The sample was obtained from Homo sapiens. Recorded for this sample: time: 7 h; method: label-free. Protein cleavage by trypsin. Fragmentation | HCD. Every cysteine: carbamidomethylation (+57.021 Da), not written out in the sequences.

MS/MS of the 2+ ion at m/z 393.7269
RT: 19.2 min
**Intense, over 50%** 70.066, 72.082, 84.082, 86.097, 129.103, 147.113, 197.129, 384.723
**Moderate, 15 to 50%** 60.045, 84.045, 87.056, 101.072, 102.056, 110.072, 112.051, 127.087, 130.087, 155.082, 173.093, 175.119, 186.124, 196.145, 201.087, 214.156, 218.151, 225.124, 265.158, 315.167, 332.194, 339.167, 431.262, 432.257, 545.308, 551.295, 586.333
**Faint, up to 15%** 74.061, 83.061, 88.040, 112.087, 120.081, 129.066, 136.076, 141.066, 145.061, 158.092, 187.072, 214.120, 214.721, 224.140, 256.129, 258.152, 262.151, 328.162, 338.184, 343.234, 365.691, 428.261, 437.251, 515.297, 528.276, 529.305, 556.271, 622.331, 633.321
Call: QLNVNAK
Confidence: 0.99
Formula: C33H59N11O11
Theoretical neutral mass: 785.4396 Da
Precursor error: -0.4 ppm
Backbone bonds with an ion: 5 of 6
Residues whose order the peaks leave open: Q1-L2
Assignments: V immonium at 72.082, Q-NH3 immonium at 84.045, K-NH3 immonium at 84.082, L/I immonium at 86.097, N immonium at 87.056, a1 at 101.072, y1-H2O at 129.103, y1-NH3 at 130.087, y1 at 147.113, a2 at 214.156, y2 at 218.151, b2-H2O at 224.140, b2-NH3 at 225.124, y3-NH3 at 315.167, internal NVN at 328.162, y3 at 332.194, b3-H2O at 338.184, b3-NH3 at 339.167, prec-H2O++ at 384.723, y4 at 431.262, b4-H2O at 437.251, y5-NH3 at 528.276, y5 at 545.308, b5-H2O at 551.295, b6-H2O at 622.331